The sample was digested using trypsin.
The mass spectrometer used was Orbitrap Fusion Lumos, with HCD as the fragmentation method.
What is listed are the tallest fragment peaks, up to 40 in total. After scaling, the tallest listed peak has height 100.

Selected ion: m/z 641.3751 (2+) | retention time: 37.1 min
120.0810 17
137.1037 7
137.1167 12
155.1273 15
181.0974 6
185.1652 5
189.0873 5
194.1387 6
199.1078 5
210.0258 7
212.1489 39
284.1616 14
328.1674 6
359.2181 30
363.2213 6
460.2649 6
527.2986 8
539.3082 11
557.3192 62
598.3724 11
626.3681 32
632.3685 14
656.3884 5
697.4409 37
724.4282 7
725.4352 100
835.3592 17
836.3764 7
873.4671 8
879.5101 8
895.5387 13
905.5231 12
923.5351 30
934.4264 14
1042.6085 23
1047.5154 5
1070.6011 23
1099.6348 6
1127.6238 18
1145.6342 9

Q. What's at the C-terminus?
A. Lysine (K).

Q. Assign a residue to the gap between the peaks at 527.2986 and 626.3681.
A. It works out to 99.0695, which fits valine (V) (residue mass 99.0684).

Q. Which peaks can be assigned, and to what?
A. 155.1273 is y_1+, 212.1489 is y_2+, 359.2181 is y_3+, 460.2649 is y_4+, 557.3192 is y_5+, 656.3884 is y_6+, 527.2986 is b_4+, 626.3681 is b_5+, 725.4352 is b_6+, 363.2213 is b_6++, 923.5351 is b_8+, 1070.6011 is b_9+, 1127.6238 is b_10+, 137.1167 is y_1-H2O+, 194.1387 is y_2-H2O+, 539.3082 is y_5-H2O+, 905.5231 is b_8-H2O+, 598.3724 is a_5+, 697.4409 is a_6+, 895.5387 is a_8+, 1042.6085 is a_9+, 1099.6348 is a_10+, 632.3685 is prec-H2O++, 181.0974 is internal PT-H2O, 199.1078 is internal PT, 120.0810 is Imm-F

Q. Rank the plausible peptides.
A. R(+10)FVNVVPTFGK(+8)
How sure: 99%
Close rivals: nothing close

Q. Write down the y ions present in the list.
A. y1, y2, y3, y4, y5 and y6.

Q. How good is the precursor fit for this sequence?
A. Theoretical m/z = 641.3753, thus error = -0.3 ppm.

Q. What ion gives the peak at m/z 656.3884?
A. m/z 656.3884 is due to y_6+, that is, the last 6 residues (VPTFGK), charge 1+.

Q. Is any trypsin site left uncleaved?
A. No missed sites.